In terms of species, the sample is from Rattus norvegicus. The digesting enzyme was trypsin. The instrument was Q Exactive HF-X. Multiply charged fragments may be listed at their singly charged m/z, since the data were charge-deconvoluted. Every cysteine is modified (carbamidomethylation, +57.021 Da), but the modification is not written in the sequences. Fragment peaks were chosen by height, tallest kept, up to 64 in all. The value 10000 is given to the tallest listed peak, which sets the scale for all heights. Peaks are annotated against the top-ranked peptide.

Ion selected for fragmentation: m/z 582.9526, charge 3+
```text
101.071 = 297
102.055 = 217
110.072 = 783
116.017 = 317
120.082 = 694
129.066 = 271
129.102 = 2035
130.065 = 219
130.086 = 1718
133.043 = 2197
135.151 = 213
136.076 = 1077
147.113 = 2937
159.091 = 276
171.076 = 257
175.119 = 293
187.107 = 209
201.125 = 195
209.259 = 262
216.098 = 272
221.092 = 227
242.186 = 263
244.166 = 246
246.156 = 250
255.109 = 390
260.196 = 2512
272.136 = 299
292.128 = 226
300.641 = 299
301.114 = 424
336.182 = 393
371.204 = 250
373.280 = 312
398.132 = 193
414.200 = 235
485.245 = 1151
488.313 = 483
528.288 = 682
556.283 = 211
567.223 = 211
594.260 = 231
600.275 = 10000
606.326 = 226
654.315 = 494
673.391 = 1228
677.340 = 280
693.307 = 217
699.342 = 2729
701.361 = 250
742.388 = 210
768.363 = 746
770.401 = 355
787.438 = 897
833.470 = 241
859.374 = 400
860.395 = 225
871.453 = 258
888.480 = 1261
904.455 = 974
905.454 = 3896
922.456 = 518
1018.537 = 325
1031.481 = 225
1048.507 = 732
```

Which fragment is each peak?
147.113 → y1
260.196 → y2
373.280 → y3
488.313 → y4
673.391 → y6
787.438 → y7
888.480 → y8
1048.507 → y9
272.136 → b2
371.204 → b3
485.245 → b4
600.275 → b5
300.641 → b5²⁺
699.342 → b6
859.374 → b7
129.102 → y1-H2O
130.086 → y1-NH3
242.186 → y2-H2O
770.401 → y7-NH3
871.453 → y8-NH3
1031.481 → y9-NH3
255.109 → b2-NH3
292.128 → b5-NH3²⁺
216.098 → internal TN
301.114 → internal GQD
414.200 → internal GQDL
101.071 → Imm-Q
133.043 → Imm-C(cam)

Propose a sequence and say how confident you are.
1) DRVNDVCTNGQDLIK (confidence 0.99)